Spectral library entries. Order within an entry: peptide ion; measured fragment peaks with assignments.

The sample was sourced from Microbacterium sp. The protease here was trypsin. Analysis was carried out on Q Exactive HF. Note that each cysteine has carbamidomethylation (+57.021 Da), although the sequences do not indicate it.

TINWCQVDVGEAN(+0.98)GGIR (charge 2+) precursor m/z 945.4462
<peaks>
159.092, 13% W immonium
175.119, 16% y1
187.145, 71% a2
215.139, 38% b2
249.760, 9%
273.136, 17% int NW-CO
301.131, 29% int NW
329.183, 57% b3
402.245, 100% y4
461.160, 15% int NWC
517.275, 28% y5
588.309, 27% y6
774.376, 84% y8
873.442, 37% y9
988.469, 88% y10
1087.526, 50%
1198.588, 13%
1215.595, 34% y12
1216.647, 11%
1375.630, 56% y13
1561.697, 15% y14
</peaks>
Confidence: secure, 99%

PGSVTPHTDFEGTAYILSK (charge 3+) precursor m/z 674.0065
<peaks>
147.113, 44% y1
155.081, 78% b2
159.092, 8%
175.119, 26%
201.124, 10% int VT
216.135, 13% y2-H2O
217.082, 8% int TD
224.103, 12% b3-H2O
234.145, 100% y2
235.118, 53% int PH
242.113, 37% b3
302.479, 14%
313.189, 11% a4
323.172, 11% b4-H2O
341.184, 8% b4
347.229, 43% y3
424.221, 11% b5-H2O
442.227, 10% b5
460.316, 8% y4
852.482, 29% y8
981.531, 11% y9
1344.651, 12% y12
1345.675, 13%
1579.787, 9%
</peaks>
Confidence: secure, 98%

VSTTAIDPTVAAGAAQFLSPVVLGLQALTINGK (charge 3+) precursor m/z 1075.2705
<peaks>
271.141, 15% int AAQ
284.162, 15% int SPV
296.197, 38% int PVV
301.150, 21% y3-NH3
302.478, 9%
318.176, 66% y3
343.160, 30%
361.172, 27% int STTA
370.211, 14% int GLQA
371.193, 9% b4-H2O
396.227, 9%
424.220, 22%
431.261, 31% y4
442.229, 33% b5-H2O
460.241, 32% b5
470.236, 13%
474.257, 16%
532.309, 65% y5
555.305, 22%
573.326, 37% b6
645.391, 26% y6
683.338, 18%
688.347, 33% b7
716.431, 37% y7
767.411, 16%
844.486, 23% y8
914.472, 17%
957.571, 21% y9
985.522, 15% b10
1014.592, 91% y10
1029.508, 20%
1127.677, 40% y11
1226.738, 26% y12
1227.756, 23%
1422.868, 77% y14
1423.875, 100% y14 isotope
1509.895, 44% y15
1510.919, 52%
1511.902, 19%
1623.983, 25%
</peaks>
Confidence: secure, 99%